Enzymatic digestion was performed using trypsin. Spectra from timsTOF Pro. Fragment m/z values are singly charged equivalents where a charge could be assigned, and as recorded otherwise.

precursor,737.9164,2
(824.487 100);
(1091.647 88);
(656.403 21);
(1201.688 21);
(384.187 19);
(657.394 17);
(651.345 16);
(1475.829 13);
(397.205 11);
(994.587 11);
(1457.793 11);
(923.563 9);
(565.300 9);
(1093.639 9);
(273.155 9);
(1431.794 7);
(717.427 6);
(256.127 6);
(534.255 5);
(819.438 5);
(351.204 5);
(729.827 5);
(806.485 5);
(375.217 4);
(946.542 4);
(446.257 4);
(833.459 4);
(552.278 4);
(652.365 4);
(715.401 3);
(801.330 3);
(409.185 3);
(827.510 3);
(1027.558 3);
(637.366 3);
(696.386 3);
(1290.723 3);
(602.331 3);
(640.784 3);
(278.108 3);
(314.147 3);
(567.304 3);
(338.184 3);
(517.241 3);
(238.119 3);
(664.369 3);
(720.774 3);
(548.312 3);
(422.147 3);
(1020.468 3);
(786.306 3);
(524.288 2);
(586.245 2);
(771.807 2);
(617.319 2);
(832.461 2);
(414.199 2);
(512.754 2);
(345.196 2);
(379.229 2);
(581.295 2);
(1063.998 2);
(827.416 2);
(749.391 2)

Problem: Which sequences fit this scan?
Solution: SPAQPAVPAPLADLK - firm

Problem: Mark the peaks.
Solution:
238.12 b3-18
256.13 b3
375.22 y3
384.19 b4
397.21 int PLAD
446.26 y4
552.28 b6
565.30 int PAPLAD
637.37 y13-17^2
651.35 b7
656.40 y6
806.49 y8-18
819.44 b9
824.49 y8
923.56 y9
994.59 y10
1091.65 y11
1201.69 y12-18
1290.72 y13

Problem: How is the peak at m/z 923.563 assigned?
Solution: The annotation at m/z 923.563 is y9, which stands for the last 9 residues (VPAPLADLK), charge 1+.